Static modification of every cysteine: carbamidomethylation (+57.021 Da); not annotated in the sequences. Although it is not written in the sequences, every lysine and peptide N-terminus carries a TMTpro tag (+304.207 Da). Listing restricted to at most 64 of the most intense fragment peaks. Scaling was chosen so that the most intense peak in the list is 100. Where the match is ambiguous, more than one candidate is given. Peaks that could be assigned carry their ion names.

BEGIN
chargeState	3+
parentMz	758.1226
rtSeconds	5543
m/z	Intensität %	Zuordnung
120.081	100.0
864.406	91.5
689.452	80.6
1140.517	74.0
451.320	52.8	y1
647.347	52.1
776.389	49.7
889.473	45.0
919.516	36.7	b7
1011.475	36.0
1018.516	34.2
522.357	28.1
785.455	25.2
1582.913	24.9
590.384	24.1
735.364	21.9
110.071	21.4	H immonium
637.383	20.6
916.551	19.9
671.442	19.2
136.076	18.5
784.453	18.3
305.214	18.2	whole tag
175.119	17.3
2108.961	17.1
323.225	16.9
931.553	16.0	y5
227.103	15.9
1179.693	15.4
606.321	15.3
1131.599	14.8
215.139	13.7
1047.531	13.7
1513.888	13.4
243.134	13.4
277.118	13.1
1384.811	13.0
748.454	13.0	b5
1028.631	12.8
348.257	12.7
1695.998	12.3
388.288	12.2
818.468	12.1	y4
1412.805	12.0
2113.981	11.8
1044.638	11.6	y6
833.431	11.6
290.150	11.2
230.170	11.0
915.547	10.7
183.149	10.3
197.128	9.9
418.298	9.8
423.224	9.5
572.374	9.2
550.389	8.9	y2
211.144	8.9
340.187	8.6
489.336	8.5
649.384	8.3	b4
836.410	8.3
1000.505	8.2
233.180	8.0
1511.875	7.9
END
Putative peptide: TVSGVNGPLVILDH[+15.9949]VK
Assignment confidence: 0.40

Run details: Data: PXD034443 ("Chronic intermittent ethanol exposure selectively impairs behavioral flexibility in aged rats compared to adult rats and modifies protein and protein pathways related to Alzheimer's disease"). Sample species: Rattus norvegicus. Conditions of this sample: material: hippocampus; time: aged (70 weeks old at start); tmt mix: ethanol gavage and water gavage rats; fraction: 11. Digestion was done with trypsin. Instrument | Q Exactive HF.